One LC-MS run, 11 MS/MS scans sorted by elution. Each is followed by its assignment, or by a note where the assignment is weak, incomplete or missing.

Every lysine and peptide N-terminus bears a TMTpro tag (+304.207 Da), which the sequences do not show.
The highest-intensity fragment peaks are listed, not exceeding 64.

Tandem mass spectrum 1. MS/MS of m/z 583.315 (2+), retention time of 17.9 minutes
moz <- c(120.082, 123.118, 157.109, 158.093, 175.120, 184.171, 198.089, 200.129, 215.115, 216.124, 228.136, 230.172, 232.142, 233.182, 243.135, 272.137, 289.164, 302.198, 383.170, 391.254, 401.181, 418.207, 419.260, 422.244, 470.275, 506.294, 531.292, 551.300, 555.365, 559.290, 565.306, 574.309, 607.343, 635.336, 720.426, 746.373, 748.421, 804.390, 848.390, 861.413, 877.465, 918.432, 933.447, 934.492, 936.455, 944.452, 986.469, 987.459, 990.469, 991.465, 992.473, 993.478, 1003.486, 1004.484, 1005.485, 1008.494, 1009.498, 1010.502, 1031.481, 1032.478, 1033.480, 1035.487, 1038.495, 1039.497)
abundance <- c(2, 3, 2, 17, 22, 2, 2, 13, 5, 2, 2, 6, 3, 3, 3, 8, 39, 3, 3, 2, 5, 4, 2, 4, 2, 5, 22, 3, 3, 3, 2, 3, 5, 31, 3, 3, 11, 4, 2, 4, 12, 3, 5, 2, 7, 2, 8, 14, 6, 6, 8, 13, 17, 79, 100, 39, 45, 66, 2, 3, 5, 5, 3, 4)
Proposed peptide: GGSEIEGGR [very high]
Labelled peaks: y1-H2O (157.109) | y1-NH3 (158.093) | y1 (175.120) | y2-NH3 (215.115) | y2 (232.142) | y3-NH3 (272.137) | y3 (289.164) | y4-NH3 (401.181) | y4 (418.207) | b2 (419.260) | b3 (506.294) | y5 (531.292) | parent-H2O^2 (574.309) | a4 (607.343) | b4 (635.336) | a5 (720.426) | b5 (748.421) | y8 (804.390) | b6 (877.465) | b7 (934.492)

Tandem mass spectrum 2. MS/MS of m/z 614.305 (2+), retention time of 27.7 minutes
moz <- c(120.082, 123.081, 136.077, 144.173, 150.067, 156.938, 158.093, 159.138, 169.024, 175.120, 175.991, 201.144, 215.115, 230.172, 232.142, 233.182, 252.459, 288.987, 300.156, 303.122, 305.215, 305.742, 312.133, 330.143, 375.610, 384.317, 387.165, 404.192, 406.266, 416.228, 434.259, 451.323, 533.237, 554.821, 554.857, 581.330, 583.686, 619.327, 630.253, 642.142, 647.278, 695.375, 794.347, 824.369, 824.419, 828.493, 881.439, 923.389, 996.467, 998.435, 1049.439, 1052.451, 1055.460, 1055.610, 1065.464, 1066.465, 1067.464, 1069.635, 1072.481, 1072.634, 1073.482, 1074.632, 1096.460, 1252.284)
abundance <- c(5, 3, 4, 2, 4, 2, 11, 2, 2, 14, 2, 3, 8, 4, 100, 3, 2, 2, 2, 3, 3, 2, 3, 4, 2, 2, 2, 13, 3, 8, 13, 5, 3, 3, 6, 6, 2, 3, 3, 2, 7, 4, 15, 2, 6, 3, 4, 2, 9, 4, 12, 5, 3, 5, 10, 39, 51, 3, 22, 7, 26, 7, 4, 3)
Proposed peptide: EFNEGDGR [very high]
Labelled peaks: F immonium (120.082) | y1-NH3 (158.093) | y1 (175.120) | y2-NH3 (215.115) | y2 (232.142) | tag ion (305.215) | y3-NH3 (330.143) | y4-NH3 (387.165) | y4 (404.192) | a1 (406.266) | b1 (434.259) | y5 (533.237) | b2 (581.330) | y6-NH3 (630.253) | y6 (647.278) | b3 (695.375) | y7 (794.347) | b4 (824.419) | b5 (881.439) | b6 (996.467)

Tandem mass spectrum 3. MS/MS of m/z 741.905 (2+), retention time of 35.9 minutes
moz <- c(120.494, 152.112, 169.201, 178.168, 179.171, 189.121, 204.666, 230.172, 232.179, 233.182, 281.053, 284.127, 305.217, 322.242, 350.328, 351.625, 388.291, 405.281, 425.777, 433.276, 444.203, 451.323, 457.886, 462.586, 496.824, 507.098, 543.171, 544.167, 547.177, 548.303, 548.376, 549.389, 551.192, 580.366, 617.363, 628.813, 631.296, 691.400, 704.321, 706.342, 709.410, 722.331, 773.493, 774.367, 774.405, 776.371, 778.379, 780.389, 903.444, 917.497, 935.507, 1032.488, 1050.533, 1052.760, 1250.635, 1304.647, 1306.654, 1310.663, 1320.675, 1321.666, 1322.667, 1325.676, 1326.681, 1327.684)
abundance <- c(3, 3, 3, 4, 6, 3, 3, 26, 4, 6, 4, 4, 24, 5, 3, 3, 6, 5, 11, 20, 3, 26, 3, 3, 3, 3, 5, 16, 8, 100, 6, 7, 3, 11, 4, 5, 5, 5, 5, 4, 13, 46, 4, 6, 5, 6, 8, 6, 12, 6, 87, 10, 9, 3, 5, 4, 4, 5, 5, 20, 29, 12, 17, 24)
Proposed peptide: QDPEEEK [high]
Labelled peaks: tag ion (305.217) | a1 (405.281) | b1 (433.276) | y1 (451.323) | b2 (548.303) | y2 (580.366) | a3 (617.363) | y3-H2O (691.400) | y3 (709.410) | b4 (774.405) | b5 (903.444) | y5-H2O (917.497) | y5 (935.507) | b6 (1032.488) | y6 (1050.533)

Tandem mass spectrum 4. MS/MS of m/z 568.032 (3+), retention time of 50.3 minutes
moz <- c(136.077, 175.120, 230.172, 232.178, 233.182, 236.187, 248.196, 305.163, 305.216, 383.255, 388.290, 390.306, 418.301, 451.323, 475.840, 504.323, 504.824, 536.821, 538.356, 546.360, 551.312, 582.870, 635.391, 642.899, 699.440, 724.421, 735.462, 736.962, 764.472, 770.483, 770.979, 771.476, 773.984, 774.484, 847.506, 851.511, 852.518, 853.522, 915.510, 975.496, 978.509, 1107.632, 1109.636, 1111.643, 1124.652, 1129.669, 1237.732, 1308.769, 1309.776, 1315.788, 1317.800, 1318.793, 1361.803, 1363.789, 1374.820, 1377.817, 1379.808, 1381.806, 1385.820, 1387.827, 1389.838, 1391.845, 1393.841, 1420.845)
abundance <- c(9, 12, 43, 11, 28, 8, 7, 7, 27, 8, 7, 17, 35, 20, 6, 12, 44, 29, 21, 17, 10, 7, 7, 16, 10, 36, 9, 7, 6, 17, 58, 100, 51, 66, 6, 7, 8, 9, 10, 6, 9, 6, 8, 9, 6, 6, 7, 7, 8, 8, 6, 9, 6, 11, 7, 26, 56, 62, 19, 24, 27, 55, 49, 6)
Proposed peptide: IQKGESK [high]
Labelled peaks: tag ion (305.216) | a1 (390.306) | b1 (418.301) | y1 (451.323) | y2 (538.356) | b2 (546.360) | b5^2 (582.870) | y6^2 (642.899) | y4 (724.421)

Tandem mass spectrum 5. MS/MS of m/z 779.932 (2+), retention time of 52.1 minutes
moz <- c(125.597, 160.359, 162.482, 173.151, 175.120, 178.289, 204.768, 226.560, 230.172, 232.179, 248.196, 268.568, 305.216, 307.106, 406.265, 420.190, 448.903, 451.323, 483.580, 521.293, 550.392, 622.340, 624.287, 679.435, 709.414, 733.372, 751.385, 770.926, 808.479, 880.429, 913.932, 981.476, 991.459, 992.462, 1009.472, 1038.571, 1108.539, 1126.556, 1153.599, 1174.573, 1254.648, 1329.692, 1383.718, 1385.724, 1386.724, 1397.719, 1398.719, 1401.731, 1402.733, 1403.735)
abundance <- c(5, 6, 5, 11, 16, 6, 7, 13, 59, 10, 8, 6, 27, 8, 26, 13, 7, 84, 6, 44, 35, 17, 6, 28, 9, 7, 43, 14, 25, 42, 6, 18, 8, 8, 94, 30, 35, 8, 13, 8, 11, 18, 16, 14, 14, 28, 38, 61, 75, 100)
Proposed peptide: TDTEEEVK [very high]
Labelled peaks: tag ion (305.216) | b1 (406.265) | y1 (451.323) | b2 (521.293) | y2 (550.392) | b3 (622.340) | y3 (679.435) | b4-H2O (733.372) | b4 (751.385) | parent-H2O^2 (770.926) | y4 (808.479) | b5 (880.429) | a6 (981.476) | b6-H2O (991.459) | b6-H2O iso1 (992.462) | b6 (1009.472) | y6 (1038.571) | b7 (1108.539) | y7 (1153.599)

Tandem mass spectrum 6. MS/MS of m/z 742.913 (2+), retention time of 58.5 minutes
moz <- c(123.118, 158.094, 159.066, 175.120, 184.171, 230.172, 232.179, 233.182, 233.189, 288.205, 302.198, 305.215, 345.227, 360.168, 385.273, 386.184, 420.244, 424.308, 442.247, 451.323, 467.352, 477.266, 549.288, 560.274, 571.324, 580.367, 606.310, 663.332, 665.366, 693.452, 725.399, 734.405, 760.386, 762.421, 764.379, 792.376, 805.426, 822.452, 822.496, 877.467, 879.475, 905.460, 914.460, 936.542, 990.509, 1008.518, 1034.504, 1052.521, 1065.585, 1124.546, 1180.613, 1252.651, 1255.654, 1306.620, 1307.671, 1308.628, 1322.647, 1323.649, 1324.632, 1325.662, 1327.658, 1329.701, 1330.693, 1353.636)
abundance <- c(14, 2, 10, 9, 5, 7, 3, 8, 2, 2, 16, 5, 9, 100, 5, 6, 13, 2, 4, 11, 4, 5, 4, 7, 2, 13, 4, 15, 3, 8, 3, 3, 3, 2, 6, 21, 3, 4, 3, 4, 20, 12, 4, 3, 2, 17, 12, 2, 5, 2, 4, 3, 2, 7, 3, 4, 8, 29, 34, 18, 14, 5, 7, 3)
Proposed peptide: DENEIEK [very high]
Labelled peaks: tag ion (305.215) | b1 (420.244) | y1 (451.323) | b2 (549.288) | y2 (580.367) | b3 (663.332) | y3 (693.452) | parent-NH3^2 (734.405) | a4 (764.379) | b4 (792.376) | y4 (822.496) | a5 (877.467) | b5 (905.460) | y5 (936.542) | b6 (1034.504) | y6 (1065.585)

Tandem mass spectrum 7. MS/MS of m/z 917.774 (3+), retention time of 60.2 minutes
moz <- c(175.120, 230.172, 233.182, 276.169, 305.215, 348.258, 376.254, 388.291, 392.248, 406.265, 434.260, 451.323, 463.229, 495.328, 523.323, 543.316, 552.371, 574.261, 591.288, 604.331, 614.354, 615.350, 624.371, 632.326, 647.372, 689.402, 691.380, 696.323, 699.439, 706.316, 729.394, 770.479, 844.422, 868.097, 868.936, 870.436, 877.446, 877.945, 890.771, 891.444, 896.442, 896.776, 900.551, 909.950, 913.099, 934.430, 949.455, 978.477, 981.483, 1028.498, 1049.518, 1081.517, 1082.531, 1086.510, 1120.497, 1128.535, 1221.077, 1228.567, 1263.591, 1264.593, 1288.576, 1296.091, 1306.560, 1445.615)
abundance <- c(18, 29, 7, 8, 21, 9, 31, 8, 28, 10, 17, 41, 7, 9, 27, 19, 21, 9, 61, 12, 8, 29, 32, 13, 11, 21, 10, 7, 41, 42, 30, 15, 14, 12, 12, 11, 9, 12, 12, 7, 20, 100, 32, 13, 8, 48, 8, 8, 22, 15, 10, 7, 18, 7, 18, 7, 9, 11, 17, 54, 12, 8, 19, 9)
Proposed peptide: EM(ox)DTSEKGEADLDDQSSNR [very high]
Labelled peaks: y1 (175.120) | tag ion (305.215) | a1 (406.265) | b1 (434.260) | y4 (463.229) | y5-NH3 (574.261) | y5 (591.288) | b3-CH4SO (632.326) | b3 (696.323) | y6 (706.316) | parent-CH4SO^3 (896.442) | y8 (934.430) | b6-CH4SO (949.455) | y16^2 (1028.498) | y10 (1120.497) | y12 (1306.560)

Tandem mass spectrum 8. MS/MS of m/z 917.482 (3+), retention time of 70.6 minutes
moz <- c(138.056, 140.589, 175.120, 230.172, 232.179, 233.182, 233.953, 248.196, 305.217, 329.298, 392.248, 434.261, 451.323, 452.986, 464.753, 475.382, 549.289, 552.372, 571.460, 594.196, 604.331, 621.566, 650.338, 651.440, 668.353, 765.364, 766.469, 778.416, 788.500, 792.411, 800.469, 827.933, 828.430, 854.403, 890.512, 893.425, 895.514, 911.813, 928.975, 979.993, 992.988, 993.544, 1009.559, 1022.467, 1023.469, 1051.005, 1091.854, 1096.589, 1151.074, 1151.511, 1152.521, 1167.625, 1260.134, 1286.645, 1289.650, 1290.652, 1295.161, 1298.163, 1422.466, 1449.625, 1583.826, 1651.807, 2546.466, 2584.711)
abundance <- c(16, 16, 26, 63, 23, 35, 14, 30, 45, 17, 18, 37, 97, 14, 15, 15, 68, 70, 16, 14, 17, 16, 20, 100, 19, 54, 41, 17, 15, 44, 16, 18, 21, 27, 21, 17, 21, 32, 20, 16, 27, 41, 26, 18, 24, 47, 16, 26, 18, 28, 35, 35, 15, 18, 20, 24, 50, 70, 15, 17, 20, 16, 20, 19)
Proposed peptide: EDTDQEEKASNEDVTK [very high]
Labelled peaks: tag ion (305.217) | b1 (434.261) | y1 (451.323) | b2 (549.289) | y2 (552.372) | b3 (650.338) | y3 (651.440) | b4 (765.364) | y4 (766.469) | b8^2 (792.411) | y9^2 (800.469) | b9^2 (827.933) | b9^2 iso1 (828.430) | b5 (893.425) | y5 (895.514) | parent-NH3^3 (911.813) | b12^2 (992.988) | y12^2 (993.544) | y6 (1009.559) | b6 (1022.467) | y7 (1096.589) | b7 (1151.511) | b7 iso1 (1152.521) | y8 (1167.625) | b8 (1583.826)

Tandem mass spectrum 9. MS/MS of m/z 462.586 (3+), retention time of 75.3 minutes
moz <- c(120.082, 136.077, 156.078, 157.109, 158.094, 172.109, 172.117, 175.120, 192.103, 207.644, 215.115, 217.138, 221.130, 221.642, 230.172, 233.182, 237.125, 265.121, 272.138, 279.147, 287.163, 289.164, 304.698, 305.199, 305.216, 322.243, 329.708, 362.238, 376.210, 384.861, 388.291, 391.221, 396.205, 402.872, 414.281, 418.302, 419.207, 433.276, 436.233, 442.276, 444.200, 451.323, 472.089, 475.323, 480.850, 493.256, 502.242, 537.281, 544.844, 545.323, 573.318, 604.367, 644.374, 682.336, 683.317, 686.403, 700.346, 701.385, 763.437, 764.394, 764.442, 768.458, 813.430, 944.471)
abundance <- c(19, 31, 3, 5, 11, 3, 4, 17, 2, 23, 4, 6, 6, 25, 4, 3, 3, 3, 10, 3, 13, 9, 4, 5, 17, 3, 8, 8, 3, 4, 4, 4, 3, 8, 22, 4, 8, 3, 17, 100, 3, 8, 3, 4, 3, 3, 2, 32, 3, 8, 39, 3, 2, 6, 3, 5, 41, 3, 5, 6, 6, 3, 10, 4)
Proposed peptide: HMIYTFGGR [very high]
Labelled peaks: F immonium (120.082) | Y immonium (136.077) | y1-H2O (157.109) | y1-NH3 (158.094) | y1 (175.120) | y2-NH3 (215.115) | b1^2 (221.642) | int. YT-CO (237.125) | int. YT (265.121) | y3-NH3 (272.138) | b2^2 (287.163) | y3 (289.164) | tag ion (305.216) | a1 (414.281) | y4-NH3 (419.207) | y4 (436.233) | b1 (442.276) | y5 (537.281) | a2 (545.323) | b2 (573.318) | y6-H2O (682.336) | y6-NH3 (683.317) | b3 (686.403) | y6 (700.346) | y7 (813.430) | y8 (944.471)

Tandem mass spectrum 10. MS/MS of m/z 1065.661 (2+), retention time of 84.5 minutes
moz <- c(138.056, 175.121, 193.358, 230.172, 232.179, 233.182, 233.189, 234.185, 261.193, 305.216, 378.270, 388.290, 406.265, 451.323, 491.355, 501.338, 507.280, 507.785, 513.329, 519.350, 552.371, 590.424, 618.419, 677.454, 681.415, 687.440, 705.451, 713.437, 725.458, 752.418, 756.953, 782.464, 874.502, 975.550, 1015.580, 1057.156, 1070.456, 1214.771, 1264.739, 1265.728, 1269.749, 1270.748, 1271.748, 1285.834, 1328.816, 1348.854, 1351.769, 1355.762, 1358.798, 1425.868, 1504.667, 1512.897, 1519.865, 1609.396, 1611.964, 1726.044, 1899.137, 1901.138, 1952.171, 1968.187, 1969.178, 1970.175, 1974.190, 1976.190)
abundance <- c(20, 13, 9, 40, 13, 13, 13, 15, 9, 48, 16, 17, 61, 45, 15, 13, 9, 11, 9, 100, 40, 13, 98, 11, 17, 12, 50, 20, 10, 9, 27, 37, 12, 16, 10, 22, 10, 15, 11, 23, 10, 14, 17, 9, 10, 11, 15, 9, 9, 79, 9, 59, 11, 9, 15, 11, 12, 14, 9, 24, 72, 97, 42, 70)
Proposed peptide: TLVSPNKTETK [very high]
Labelled peaks: tag ion (305.216) | a1 (378.270) | b1 (406.265) | y1 (451.323) | a2 (491.355) | b2-H2O (501.338) | b2 (519.350) | y2 (552.371) | a3 (590.424) | b3 (618.419) | a4 (677.454) | y3 (681.415) | b4-H2O (687.440) | b4 (705.451) | y7^2 (713.437) | b8^2 (725.458) | y8^2 (756.953) | y4 (782.464) | int. PNKTE (874.502) | int. PNKTET (975.550) | y5 (1214.771) | y6 (1328.816) | b7 (1348.854) | y7 (1425.868) | y8 (1512.897) | y9 (1611.964)

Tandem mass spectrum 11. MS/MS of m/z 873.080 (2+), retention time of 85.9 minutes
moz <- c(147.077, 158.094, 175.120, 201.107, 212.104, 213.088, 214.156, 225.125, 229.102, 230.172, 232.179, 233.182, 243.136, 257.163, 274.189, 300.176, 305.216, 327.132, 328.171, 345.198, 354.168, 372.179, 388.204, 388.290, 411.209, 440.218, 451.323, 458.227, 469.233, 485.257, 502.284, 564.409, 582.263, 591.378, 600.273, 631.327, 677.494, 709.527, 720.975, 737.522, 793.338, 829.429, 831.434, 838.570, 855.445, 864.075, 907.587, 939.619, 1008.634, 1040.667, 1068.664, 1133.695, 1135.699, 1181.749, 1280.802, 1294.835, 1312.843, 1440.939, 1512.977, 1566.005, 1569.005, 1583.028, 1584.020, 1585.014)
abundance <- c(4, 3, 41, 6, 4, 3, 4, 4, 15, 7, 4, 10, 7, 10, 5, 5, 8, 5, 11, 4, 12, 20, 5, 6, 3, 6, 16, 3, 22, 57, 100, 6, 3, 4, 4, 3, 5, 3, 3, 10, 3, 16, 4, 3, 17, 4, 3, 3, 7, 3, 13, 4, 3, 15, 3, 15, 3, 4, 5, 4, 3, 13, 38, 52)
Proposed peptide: KTTELIK [moderate]; or KTTEILK [very low]
The I/L forms fit the peaks equally well.
Labelled peaks (top candidate): tag ion (305.216) | y1 (451.323) | y2 (564.409) | b5^2 (591.378) | y3 (677.494) | a1 (709.527) | b1 (737.522) | b2 (838.570) | parent-H2O^2 (864.075) | y5 (907.587) | b3 (939.619) | y6 (1008.634) | a4 (1040.667) | b4 (1068.664) | b5 (1181.749) | b6 (1294.835)

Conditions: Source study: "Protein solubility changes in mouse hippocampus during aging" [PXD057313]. Biological source: Mus musculus. Conditions of this sample: run type: fraction series; material: hippocampus; fraction: 10. Protein cleavage by trypsin. Data were collected with HCD fragmentation on Orbitrap Exploris 480.